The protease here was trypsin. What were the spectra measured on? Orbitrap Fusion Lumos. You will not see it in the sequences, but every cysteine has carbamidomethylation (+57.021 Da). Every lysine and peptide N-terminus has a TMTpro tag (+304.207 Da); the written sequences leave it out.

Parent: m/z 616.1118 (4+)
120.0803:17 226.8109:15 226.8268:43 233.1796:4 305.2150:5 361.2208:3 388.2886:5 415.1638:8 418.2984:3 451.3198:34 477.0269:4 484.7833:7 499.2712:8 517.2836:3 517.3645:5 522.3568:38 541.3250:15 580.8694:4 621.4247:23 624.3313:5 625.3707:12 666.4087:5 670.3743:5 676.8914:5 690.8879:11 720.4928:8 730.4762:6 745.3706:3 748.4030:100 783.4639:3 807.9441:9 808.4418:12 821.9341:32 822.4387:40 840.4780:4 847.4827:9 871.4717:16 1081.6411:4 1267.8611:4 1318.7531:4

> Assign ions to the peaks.
- y_1 +K, 451.3198
- y_2 +A, 522.3568
- y_3 +V, 621.4247
- y_4 +V, 720.4928
- b_1 +L, 418.2984
- b_5^2, 484.7833
- b_6 +L, 1081.6411
- b_6^2, 541.3250
- b_6^3, 361.2208
- b_8^2 +PA, 625.3707
- b_9^2 +M, 690.8879
- b_10^2 +D, 748.4030
- b_10^3, 499.2712
- b_11^2 +F, 821.9341
- b_12^2 +V, 871.4717
- internal PAMD, 415.1638
- imm(F), 120.0803
- tag ion, 305.2150
- b_11^2 isotope, 822.4387

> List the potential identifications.
LRQHELPAMDFVVVAK, 0.99

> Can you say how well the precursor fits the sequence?
Using the theoretical m/z of 616.1116, one obtains an error of +0.4 ppm.

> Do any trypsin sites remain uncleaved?
missed=1; after R2.

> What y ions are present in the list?
y1, y2, y3 and y4.

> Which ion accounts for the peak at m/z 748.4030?
At m/z 748.4030 the ion is b_10^2, which denotes the first 10 residues (LRQHELPAMD), charge 2+.